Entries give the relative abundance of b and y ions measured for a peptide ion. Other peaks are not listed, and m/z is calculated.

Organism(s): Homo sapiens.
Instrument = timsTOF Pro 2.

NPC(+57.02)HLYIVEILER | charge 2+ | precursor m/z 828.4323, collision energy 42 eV
372.134 53 b3
417.246 44 y3
509.193 100 b4
530.330 79 y4
622.277 35 b5
659.372 52 y5
758.441 77 y6
785.340 52 b6
871.525 55 y7
898.424 95 b7
997.492 54 b8
1034.588 47 y8
1126.535 37 b9
1147.672 71 y9
1284.731 54 y10

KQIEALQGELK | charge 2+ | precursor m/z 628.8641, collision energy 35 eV
446.261 98 y4
758.441 100 y7
811.467 87 b7
997.531 19 b9
1128.626 94 y10

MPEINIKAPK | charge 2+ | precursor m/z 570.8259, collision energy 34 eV
244.166 79 y2
315.203 62 y3
358.143 45 b3
443.298 78 y4
556.382 69 y5
585.270 18 b5
670.425 50 y6
698.354 38 b6
783.509 100 y7
826.449 16 b7
897.486 15 b8
912.551 38 y8
994.539 37 b9
1009.604 40 y9

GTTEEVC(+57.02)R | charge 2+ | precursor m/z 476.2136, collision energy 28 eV
335.150 29 y2
389.167 34 b4
434.218 34 y3
518.209 58 b5
563.261 100 y4
692.303 89 y5
793.351 86 y6